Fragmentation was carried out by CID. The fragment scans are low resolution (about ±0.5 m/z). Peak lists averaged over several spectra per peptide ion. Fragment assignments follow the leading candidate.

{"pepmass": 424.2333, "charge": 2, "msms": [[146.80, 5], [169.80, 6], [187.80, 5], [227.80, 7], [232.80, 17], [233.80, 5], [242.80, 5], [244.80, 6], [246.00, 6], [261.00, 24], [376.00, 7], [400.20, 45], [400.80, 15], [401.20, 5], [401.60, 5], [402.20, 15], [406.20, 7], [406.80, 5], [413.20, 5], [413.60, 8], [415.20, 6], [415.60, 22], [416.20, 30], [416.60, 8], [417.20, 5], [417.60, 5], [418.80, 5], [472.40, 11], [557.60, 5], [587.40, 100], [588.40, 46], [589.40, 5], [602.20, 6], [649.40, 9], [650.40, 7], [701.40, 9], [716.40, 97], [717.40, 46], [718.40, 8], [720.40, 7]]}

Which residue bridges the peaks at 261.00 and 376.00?
Observed difference: 115.00. Matching residue: aspartate (D). Residue mass: 115.03.

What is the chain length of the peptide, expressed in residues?
Peptide length = 7 residues.

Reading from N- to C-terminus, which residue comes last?
The residue is lysine (K).

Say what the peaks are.
- 246.00: y2 +VK
- 472.40: y4 +LI
- 587.40: y5 +D
- 716.40: y6 +E
- 261.00: b2 +ME
- 376.00: b3 +D
- 602.20: b5 +LI
- 701.40: b6 +V
- 232.80: a2
- 415.20: p-H2O^2+
- 416.20: p-NH3^2+
- 588.40: y5 13C
- 717.40: y6 13C

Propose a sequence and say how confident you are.
- MEDLIVK, probability 95%